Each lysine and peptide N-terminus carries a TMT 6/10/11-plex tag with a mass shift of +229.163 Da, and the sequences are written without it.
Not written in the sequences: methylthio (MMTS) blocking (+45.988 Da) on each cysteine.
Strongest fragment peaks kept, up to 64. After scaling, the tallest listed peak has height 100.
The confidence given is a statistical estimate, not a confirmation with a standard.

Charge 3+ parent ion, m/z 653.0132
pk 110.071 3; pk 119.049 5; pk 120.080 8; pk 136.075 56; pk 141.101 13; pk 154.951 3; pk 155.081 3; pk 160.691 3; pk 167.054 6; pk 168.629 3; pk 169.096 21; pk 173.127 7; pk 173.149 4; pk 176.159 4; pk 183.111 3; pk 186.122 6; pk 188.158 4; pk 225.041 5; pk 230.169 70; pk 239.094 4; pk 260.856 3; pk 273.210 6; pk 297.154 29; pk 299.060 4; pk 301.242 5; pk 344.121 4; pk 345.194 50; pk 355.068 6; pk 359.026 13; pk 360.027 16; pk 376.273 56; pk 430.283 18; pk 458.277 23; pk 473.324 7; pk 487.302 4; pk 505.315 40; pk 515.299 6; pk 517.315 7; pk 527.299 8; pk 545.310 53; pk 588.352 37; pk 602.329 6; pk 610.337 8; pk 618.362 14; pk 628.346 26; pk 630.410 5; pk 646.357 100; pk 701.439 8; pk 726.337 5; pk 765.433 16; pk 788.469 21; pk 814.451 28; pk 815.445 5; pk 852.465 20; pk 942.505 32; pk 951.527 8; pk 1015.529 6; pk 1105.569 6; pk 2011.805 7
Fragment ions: 376.273 = y1, 505.315 = y2, 765.433 = y4, 852.465 = y5, 1015.529 = y6, 345.194 = b1, 458.277 = b2, 545.310 = b3, 646.357 = b4, 814.451 = b6, 942.505 = b7, 1105.569 = b8, 487.302 = y2-H2O, 588.352 = y3-CH4SO, 701.439 = y4-CH4SO, 788.469 = y5-CH4SO, 951.527 = y6-CH4SO, 527.299 = b3-H2O, 628.346 = b4-H2O, 430.283 = a2, 517.315 = a3, 618.362 = a4, 141.101 = int PA-CO, 169.096 = int PA, 297.154 = int PAQ, 136.075 = imm(Y), 230.169 = cleaved tag
Likeliest peptide: DLSTPAQYSLM(+15.99)EK
Match confidence: 99%
Also possible: nothing close
Precursor mass error: -5.2 ppm; Bonds covered: 10 of 12; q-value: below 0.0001; Observed mass: 1956.018 Da; Residues the ladder does not order: P5-A6, L10-M11

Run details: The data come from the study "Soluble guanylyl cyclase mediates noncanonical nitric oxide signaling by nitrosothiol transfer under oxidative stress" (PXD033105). The study covers Mus musculus and Rattus norvegicus. Peptides were generated by digestion with trypsin. For these measurements the instrument was Q Exactive HF.